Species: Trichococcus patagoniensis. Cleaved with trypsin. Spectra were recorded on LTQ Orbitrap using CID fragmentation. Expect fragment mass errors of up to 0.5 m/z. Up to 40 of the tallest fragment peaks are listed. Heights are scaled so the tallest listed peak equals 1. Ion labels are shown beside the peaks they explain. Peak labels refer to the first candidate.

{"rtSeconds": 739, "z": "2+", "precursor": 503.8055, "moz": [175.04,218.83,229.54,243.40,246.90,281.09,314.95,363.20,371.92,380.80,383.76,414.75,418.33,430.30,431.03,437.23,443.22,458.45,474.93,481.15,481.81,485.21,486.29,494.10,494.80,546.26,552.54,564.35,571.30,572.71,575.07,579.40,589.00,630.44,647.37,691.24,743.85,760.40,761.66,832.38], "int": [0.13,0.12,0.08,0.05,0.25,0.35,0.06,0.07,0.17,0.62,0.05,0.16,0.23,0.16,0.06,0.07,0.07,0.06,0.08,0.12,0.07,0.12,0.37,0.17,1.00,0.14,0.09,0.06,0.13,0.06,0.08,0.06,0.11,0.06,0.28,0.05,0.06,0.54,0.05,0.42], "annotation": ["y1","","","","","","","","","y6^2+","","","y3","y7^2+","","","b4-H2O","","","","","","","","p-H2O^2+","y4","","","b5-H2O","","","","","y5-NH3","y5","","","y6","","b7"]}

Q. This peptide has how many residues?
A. 8 residues long.

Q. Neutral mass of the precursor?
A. Taking the proton mass 1.00728 off the m/z and then multiplying by 2 gives 1005.596 Da.

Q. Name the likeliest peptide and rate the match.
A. FVLTKKDR, 99%

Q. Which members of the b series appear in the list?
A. b7.